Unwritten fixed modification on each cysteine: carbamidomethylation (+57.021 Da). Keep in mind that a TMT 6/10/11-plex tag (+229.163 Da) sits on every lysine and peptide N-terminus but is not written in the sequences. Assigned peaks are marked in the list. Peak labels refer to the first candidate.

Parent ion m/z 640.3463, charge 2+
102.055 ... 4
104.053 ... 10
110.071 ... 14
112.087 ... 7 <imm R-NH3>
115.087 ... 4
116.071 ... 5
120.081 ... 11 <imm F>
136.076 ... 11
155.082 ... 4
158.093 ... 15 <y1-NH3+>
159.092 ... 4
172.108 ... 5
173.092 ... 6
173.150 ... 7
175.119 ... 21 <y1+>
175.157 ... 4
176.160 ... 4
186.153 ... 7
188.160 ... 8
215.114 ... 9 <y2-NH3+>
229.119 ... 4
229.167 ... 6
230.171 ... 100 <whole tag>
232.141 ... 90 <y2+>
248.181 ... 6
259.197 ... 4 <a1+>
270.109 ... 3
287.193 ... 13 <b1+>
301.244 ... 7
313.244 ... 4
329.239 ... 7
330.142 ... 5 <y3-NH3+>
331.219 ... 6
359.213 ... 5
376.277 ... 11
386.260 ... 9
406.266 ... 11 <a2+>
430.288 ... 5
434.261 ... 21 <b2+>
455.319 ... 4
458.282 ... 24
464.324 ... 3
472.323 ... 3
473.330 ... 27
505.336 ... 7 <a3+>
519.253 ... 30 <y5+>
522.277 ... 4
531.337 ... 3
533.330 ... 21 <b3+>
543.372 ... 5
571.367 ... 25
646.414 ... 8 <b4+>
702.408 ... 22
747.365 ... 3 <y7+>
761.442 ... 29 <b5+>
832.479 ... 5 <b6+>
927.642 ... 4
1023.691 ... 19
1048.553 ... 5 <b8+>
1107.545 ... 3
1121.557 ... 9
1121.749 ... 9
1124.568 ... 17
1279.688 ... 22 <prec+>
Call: GFVLDATDGR [99%]
Mods: only the fixed ones
Monoisotopic mass: 1278.6771 Da
Matched intensity: 56%
Bonds covered: 8 of 9
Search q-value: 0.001
From protein: Carboxypeptidase D (CPD, O75976)
Protein positions: 798-807
Protein's organism: Homo sapiens
Observed mass: 1278.678 Da

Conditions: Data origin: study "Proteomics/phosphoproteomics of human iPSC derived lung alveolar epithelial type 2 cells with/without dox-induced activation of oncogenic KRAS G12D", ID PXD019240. Origin (species): Homo sapiens. Sample details: strain: iPSC line with NKX2-1 GFP and SFTPC tdTomato reporters; material: iPSC-derived alveolar epithelial type 2 cells; genotype: doxycycline-inducible KRAS G12D in AAVS1; extract: whole proteome; tmt mix: doxycycline vs vehicle. Enzyme used for proteolysis: trypsin. Instrument: Q Exactive HF-X. Fragment peaks have been charge-reduced to 1+ wherever their charge could be determined.